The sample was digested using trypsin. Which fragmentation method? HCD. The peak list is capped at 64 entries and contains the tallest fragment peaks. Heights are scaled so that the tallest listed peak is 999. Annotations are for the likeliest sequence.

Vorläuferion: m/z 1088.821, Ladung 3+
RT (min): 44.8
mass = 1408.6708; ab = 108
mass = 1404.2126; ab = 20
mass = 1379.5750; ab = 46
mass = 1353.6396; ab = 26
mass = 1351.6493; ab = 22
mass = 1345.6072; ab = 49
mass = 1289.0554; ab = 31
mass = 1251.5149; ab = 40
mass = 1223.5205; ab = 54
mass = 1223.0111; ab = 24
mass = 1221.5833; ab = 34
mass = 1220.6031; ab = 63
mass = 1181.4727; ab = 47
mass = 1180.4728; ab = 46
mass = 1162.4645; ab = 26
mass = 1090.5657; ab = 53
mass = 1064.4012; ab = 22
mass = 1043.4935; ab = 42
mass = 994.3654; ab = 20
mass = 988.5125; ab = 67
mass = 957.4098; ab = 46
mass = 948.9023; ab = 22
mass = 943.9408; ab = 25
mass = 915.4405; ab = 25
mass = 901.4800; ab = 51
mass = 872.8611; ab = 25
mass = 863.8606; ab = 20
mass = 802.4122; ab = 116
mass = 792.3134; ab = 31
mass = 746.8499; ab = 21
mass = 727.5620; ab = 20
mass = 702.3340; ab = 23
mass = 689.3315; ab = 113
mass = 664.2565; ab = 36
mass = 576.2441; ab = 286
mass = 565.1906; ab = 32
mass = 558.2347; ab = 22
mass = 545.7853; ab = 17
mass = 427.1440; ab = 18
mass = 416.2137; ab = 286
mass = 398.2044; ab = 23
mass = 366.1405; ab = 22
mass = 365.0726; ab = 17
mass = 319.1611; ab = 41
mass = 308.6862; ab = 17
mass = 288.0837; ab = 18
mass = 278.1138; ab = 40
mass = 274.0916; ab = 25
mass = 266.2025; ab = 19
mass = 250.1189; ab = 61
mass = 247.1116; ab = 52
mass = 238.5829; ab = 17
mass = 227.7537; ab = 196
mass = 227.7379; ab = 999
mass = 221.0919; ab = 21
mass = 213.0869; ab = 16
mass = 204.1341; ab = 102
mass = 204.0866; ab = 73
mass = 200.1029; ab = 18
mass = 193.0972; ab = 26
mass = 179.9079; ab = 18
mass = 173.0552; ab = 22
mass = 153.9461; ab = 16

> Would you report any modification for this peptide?
Yes, this peptide carries carbamidomethylation on C27.

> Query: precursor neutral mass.
(m/z − 1.00728) × 3 = 3263.441 Da.

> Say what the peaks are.
204.1341 y2 +GK | 319.1611 y3 +D | 416.2137 y4 +P | 576.2441 y5 +C[Carbamidomethyl] | 689.3315 y6 +I | 802.4122 y7 +L | 901.4800 y8 +V | 988.5125 y9 +S | 1220.6031 y11 +MT | 1351.6493 y12 +M | 1408.6708 y13 +G | 278.1138 b2 +NY | 565.1906 b5 +DGD | 664.2565 b6 +V | 792.3134 b7 +Q | 994.3654 b9 +SD | 1180.4728 b11 +SV | 1251.5149 b12 +A | 1379.5750 b13 +Q | 398.2044 y4-H2O | 558.2347 y5-H2O | 1162.4645 b11-H2O | 250.1189 a2 | 1223.5205 a12 | 173.0552 int. DG | 193.0972 int. GY-CO | 200.1029 int. AQ | 213.0869 int. PD | 221.0919 int. GY | 288.0837 int. DGD | 1181.4727 b11 M+1

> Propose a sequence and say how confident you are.
NYDGDVQSDSVAQGYGSLGMMTSVLIC[Carbamidomethyl]PDGK, 99%